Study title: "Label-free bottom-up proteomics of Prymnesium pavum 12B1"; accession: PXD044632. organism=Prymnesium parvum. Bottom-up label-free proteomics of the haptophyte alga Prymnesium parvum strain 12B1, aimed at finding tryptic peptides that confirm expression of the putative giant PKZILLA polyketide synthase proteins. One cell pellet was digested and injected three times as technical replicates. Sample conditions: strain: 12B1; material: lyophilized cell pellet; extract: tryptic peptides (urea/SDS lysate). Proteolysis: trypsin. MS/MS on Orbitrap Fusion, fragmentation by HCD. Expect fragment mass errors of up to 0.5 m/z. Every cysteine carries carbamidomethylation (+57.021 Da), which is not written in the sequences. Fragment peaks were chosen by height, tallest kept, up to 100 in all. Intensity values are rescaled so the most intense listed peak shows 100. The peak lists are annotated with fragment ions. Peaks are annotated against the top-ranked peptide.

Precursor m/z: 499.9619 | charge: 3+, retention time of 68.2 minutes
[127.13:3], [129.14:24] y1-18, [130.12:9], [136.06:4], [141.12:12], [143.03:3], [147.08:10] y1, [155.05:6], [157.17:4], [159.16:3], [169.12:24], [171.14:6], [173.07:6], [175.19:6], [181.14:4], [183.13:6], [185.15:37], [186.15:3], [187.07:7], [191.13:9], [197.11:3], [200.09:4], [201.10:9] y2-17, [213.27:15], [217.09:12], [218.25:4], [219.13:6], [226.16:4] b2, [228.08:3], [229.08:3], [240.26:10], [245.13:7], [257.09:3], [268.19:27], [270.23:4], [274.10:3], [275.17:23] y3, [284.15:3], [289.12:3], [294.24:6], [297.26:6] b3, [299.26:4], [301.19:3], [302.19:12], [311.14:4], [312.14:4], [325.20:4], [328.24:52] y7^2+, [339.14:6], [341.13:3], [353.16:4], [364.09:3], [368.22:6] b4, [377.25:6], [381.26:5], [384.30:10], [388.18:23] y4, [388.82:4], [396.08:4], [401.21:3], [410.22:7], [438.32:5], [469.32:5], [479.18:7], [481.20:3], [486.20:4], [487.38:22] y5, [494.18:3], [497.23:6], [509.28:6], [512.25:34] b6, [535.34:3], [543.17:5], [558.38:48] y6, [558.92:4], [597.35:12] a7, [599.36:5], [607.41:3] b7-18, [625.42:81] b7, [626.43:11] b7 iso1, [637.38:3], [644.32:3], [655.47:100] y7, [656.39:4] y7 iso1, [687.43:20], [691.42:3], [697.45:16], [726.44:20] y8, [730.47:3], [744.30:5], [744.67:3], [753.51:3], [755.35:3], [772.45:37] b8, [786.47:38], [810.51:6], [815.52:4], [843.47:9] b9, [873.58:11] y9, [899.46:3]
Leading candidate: KPAASGIFAPAVIGAK (confidence 99%)
PTMs: none
Theoretical neutral mass: 1496.8715 Da
Mass error: -5.1 ppm
Share of listed intensity explained: 51%
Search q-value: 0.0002
From protein: EF-hand domain-containing protein (AB1Y20_003439, A0AB34JBP1)
Protein positions: 141-156
Organism: Prymnesium parvum
Order not shown by the fragments: K1-P2, S5-G6, G14-A15